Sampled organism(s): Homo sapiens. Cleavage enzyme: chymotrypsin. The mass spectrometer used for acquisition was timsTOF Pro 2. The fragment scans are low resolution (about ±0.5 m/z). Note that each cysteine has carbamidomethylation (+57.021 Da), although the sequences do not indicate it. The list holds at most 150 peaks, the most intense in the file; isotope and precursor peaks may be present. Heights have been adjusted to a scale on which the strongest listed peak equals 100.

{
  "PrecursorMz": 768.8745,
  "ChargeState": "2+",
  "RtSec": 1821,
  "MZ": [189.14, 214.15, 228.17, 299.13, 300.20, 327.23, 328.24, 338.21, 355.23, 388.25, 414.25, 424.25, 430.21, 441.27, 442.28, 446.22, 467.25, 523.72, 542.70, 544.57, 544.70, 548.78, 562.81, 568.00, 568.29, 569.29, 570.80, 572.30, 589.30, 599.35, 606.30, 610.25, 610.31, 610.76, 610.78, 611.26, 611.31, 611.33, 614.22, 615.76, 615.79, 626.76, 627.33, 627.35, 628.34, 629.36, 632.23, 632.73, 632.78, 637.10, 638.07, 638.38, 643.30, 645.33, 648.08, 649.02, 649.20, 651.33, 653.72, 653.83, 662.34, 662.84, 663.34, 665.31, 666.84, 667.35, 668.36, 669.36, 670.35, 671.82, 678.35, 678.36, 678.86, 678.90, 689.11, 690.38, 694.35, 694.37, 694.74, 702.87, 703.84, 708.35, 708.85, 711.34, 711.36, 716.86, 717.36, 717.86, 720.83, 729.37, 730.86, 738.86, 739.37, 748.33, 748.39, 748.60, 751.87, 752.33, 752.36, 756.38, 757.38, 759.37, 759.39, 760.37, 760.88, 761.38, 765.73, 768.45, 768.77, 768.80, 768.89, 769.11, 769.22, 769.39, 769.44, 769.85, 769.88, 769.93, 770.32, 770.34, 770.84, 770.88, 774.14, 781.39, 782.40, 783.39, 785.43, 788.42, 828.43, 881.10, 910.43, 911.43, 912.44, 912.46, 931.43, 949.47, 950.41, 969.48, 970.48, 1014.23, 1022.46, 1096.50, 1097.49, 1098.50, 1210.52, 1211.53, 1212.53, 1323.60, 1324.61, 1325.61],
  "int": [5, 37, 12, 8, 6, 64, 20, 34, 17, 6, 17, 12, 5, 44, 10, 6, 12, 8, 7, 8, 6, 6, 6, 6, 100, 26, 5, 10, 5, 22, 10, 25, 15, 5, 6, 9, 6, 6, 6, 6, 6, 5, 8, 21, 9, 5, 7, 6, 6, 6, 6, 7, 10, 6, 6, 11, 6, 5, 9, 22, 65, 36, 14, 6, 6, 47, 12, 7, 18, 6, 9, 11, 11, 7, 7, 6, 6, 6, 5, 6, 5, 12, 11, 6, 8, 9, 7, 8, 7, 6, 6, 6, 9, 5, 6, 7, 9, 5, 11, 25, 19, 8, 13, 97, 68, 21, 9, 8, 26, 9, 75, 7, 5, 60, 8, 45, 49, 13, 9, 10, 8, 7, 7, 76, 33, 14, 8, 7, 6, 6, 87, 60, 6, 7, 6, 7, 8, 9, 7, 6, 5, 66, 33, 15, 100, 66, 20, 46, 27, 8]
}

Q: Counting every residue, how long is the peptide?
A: A total of 12 residues.

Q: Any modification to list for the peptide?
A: None to report.

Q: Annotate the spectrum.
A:
338.21 y2 +RY
467.25 y3 +E
568.29 y4 +T
667.35 y5 +V
781.39 y6 +N
910.43 y7 +E
1096.50 y8 +W
548.78 y8++
1210.52 y9 +N
1323.60 y10 +I
662.34 y10++
214.15 b2 +NV
327.23 b3 +I
441.27 b4 +N
627.35 b5 +W
756.38 b6 +E
969.48 b8 +NV
678.36 b11++ +TER
424.25 b4-NH3
610.25 b5-NH3
739.37 b6-NH3
299.13 a3
599.35 a5
442.28 b4 iso1
569.29 y4 iso1
628.34 b5 iso1
668.36 y5 iso1
782.40 y6 iso1
911.43 y7 iso1
970.48 b8 iso1
1097.49 y8 iso1
1211.53 y9 iso1
1324.61 y10 iso1

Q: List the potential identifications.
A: NVINWENVTERY [99%]

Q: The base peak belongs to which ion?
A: m/z 1210.52 = y9; the last 9 residues (NWENVTERY), charge 1+.

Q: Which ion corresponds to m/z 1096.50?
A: Ion y8 is the peak at m/z 1096.50: the last 8 residues (WENVTERY), charge 1+.

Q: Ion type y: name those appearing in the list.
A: y2, y3, y4, y5, y6, y7, y8, y9 and y10.